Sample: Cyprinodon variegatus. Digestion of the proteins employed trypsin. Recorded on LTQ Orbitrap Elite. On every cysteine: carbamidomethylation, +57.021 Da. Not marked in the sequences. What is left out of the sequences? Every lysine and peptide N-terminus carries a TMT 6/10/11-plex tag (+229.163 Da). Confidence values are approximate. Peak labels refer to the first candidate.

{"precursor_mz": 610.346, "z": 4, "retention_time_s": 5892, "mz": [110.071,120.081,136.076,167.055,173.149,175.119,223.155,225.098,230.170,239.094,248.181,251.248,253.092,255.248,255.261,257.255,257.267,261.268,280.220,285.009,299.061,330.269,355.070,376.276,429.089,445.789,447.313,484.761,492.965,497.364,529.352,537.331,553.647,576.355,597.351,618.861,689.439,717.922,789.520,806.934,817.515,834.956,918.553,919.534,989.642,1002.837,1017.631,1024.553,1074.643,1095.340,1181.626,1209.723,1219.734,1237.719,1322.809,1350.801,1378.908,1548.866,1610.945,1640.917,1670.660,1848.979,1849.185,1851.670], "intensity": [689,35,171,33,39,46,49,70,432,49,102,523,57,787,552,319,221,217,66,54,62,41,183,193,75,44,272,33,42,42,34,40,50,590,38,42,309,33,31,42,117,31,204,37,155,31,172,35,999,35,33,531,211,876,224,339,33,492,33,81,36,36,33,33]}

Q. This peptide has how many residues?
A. It contains 15 residues.

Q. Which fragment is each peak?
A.
1074.643	b6
1237.719	b7
110.071	Imm-H
576.355	y3
1209.723	a7
1548.866	b10-CH4SO
230.170	cleaved tag
1350.801	b8
689.439	y4
447.313	y2
1322.809	a8
376.276	y1
1017.631	b5
136.076	Imm-Y
989.642	a5
817.515	b3
225.098	internal DH-CO
253.092	internal DH
806.934	b10++
789.520	a3

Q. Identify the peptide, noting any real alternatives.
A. KTETVGYIM[Oxidation]DHIEAK, near certain, 99%

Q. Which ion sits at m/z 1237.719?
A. The peak at m/z 1237.719 is the ion b7, which here means the first 7 residues (KTETVGY), charge 1+.

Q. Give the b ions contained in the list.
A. b3, b5, b6, b7, b8 and b10.

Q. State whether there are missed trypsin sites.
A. 1 in total, after K1.